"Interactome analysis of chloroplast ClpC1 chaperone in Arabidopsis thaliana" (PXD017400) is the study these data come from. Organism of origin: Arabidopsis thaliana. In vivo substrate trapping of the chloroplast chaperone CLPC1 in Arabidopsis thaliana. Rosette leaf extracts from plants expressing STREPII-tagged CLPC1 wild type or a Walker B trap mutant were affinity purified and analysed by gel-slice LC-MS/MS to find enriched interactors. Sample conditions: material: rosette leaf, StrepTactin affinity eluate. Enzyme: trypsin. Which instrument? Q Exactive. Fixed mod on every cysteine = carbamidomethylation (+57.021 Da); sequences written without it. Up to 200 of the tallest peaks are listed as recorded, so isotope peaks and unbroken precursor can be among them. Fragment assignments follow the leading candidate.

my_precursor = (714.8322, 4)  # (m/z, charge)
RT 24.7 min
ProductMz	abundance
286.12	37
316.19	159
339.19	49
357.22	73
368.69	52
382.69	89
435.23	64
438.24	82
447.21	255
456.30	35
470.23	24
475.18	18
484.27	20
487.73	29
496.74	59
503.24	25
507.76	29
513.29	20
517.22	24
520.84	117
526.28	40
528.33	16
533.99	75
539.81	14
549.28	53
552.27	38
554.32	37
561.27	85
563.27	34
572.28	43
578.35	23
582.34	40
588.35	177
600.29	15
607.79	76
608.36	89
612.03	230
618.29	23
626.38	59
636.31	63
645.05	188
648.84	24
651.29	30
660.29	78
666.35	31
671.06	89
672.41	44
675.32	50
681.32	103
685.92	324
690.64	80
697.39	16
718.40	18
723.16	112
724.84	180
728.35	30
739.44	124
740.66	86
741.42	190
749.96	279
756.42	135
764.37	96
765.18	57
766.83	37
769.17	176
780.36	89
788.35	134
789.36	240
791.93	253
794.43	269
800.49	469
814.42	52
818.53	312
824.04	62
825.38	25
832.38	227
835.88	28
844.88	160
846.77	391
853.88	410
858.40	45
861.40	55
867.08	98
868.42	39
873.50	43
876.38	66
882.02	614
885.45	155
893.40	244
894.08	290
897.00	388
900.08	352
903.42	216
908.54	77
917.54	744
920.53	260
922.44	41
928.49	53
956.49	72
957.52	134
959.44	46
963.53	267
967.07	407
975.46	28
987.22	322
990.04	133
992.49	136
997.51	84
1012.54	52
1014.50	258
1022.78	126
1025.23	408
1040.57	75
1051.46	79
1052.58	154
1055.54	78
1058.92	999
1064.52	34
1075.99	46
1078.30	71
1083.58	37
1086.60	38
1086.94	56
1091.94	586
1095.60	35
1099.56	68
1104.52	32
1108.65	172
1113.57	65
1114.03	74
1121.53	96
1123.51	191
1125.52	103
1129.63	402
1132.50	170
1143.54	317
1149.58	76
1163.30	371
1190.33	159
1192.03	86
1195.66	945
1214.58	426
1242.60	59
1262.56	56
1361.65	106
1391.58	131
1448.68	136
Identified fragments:
mz,ion
316.19,y3 +PTV
756.42,y6 +FRH
885.45,y7 +E
1014.50,y8 +E
507.76,y8^2
1143.54,y9 +E
572.28,y9^2
1214.58,y10 +A
607.79,y10^2
1361.65,y11 +F
681.32,y11^2
1448.68,y12 +S
724.84,y12^2
789.36,y13^2 +E
853.88,y14^2 +E
903.42,y15^2 +V
1132.50,y19^2
900.08,y23^3
922.44,b9
435.23,y4-H2O
868.42,y7-NH3
1125.52,y9-H2O
563.27,y9-H2O^2
780.36,y13-H2O^2
844.88,y14-H2O^2
1123.51,y19-H2O^2
1192.03,y20-H2O^2
1262.56,b12-NH3
549.28,internal PLSHN
636.31,internal PLSHNS
Proposed sequence: SAPLSHNSQEVEESFAEEEFRHPTV (secure)
PTMs: none; Formula: C123H182N34O45; Calculated monoisotopic mass: 2855.2998 Da; Intensity explained: 21%; Bonds covered: 14 of 24